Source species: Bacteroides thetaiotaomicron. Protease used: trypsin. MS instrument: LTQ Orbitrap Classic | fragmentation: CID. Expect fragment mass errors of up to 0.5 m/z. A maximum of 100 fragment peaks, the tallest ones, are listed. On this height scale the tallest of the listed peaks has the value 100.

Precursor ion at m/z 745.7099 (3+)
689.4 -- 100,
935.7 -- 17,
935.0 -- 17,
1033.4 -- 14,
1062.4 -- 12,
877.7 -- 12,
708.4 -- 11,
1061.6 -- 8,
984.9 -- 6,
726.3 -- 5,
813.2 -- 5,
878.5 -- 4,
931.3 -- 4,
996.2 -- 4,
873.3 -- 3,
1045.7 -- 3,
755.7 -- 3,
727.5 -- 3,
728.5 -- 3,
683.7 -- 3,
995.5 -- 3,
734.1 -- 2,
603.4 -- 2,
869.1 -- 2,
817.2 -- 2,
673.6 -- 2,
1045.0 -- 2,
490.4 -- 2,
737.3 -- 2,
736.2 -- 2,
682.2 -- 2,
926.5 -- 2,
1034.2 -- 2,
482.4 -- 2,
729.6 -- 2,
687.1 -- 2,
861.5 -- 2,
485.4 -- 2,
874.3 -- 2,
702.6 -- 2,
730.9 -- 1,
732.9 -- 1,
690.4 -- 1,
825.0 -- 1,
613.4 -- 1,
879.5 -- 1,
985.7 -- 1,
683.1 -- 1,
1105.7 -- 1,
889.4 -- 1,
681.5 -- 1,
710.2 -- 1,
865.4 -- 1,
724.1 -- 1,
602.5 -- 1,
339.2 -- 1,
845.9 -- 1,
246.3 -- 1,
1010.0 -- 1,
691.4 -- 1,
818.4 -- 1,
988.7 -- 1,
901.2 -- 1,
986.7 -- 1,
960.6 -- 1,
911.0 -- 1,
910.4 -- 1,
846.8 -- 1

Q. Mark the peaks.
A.
- y4+, 490.4
- y5+ +I, 603.4
- y13++, 755.7
- y14++ +D, 813.2
- y15++ +E, 877.7
- y16++ +D, 935.0
- y17++ +V, 984.9
- y18++ +P, 1033.4
- y18+++, 689.4
- y19++ +G, 1061.6
- b7+, 726.3
- b8+ +F, 873.3
- b15++, 817.2
- b18++ +IDE, 995.5
- b19++ +V, 1045.0
- b7-H2O+ or y19+++, 708.4
- b8+ isotope, 874.3

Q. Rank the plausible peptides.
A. IGPVDEDFKEGGLQFIDEVK (99%)

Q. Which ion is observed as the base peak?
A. What appears at m/z 689.4 is y18+++, namely the last 18 residues (PVDEDFKEGGLQFIDEVK), charge 3+.

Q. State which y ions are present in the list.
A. y4, y5, y13, y14, y15, y16, y17, y18 and y19.